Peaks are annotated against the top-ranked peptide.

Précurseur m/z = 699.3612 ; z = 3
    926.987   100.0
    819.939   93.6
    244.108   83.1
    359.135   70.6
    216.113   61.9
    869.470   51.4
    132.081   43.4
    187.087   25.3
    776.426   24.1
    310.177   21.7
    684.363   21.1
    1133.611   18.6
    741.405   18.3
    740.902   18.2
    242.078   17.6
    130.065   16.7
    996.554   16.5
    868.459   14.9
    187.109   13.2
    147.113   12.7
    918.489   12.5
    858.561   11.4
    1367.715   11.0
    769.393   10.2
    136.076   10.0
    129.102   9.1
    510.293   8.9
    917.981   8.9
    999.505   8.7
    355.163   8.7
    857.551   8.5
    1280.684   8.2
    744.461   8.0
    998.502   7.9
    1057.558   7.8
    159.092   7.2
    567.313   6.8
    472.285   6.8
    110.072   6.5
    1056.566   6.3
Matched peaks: 110.07: imm H | 129.10: y1-18 | 136.08: imm Y | 147.11: y1 | 159.09: imm W | 187.11: internal VS | 216.11: a2 | 244.11: b2 | 310.18: y2 | 359.14: b3 | 510.29: y4 | 567.31: y9^2 | 684.36: y11^2 | 740.90: y12^2 | 741.41: y12^2 iso1 | 769.39: y6 | 776.43: y13^2 | 819.94: y14^2 | 868.46: y7 | 869.47: y15^2 | 917.98: y16-18^2 | 918.49: y16-18^2 iso1 | 926.99: y16^2 | 996.55: y8 | 1133.61: y9 | 1280.68: y10 | 1367.72: y11
Ranking:
1) GWDVSALSFHKVMQSLYK | 99%
Formula: C97H146N24O26S
Error: +2.7 ppm
Backbone bonds with an ion: 14 of 17
From protein: Enoyl-[acyl-carrier-protein] reductase [NADH] (Celly_3288, F0RF88)
Position in protein: 118-135
Species: Cellulophaga lytica
Neutral mass: 2095.062 Da
Stretches of unproven order: G1-W2, M13-Q14, S15-L16

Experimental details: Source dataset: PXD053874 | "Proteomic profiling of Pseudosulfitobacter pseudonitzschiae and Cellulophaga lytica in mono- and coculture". The study covers Cellulophaga lytica and Pseudosulfitobacter pseudonitzschiae. Proteolysis was carried out with trypsin. Spectra were acquired by HCD fragmentation; the instrument was Orbitrap Exploris 480.